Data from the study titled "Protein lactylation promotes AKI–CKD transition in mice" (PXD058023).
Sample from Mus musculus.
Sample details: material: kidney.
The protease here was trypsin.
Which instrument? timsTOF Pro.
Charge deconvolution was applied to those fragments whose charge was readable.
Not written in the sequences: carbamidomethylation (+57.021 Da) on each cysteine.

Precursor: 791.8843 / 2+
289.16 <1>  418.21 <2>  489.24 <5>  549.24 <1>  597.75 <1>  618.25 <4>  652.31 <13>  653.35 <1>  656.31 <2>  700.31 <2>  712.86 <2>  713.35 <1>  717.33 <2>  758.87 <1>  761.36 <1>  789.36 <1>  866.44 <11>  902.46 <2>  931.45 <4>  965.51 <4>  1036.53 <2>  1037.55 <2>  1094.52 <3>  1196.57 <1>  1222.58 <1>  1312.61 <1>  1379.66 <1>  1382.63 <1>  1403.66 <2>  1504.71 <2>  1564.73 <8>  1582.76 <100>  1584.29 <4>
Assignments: y2 (289.16); y3 (418.21); y4 (489.24); y5 (652.31); y6 (866.44); y7 (965.51); y8 (1036.53); y9 (1196.57); y10²⁺ (656.31); b6 (618.25); b7 (717.33); b8 (931.45); b9 (1094.52); parent (1582.76)
Peptide call: ASLDCAVK[hydroxyisobutyryl]YAENR
P(correct): 0.90
Taxon: Mus musculus
Measured neutral mass: 1581.754 Da
Termini: one end was not made by the enzyme
Order not shown by the fragments: A1-L3, N12-R13